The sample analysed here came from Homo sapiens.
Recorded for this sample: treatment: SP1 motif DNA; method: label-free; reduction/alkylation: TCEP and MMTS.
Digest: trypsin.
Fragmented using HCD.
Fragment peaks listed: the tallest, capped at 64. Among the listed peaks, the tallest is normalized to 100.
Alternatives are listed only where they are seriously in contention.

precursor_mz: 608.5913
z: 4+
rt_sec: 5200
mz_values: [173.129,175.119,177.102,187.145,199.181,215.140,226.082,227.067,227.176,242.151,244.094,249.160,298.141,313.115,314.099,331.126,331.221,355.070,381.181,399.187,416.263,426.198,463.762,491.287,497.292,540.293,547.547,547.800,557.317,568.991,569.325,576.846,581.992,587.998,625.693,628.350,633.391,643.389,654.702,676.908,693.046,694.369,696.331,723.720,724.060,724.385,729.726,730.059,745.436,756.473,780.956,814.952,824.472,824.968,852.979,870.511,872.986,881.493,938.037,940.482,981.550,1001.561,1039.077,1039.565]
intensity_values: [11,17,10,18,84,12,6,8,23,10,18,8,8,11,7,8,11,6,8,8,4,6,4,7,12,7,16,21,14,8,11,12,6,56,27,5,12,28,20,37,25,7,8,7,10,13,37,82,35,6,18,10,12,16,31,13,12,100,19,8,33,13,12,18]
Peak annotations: y1 +R 175.119, y2 +R 331.221, y4 +PE 557.317, y5 +A 628.350, y8²⁺ +ANI 463.762, y10²⁺ +LI 576.846, y11²⁺ +I 633.391, y12²⁺ +S 676.908, y13²⁺ +H 745.436, y13³⁺ 497.292, y14²⁺ +A 780.956, y15²⁺ +S 824.472, y16²⁺ +G 852.979, y16³⁺ 568.991, y17²⁺ +G 881.493, y17³⁺ 587.998, y18³⁺ +L 625.693, y19²⁺ +S 981.550, y19³⁺ 654.702, y20³⁺ +D 693.046, b2 +LL 227.176, y4-NH3 540.293, y17-NH3²⁺ 872.986, a2 199.181, int. LQ 242.151, int. QD 244.094, int. APE 298.141, int. QDS-H2O 313.115, int. QDS 331.126, y16³⁺ M+1 569.325, y15²⁺ M+1 824.968
Likeliest peptide: LLQDSLGGSAHSILIANIAPERR
Match probability: 99%
Theoretical neutral mass: 2430.3343 Da | Matched intensity: 61% | Organism: Homo sapiens | Measured neutral mass: 2430.336 Da | Stretches of unproven order: A16-I18, P20-E21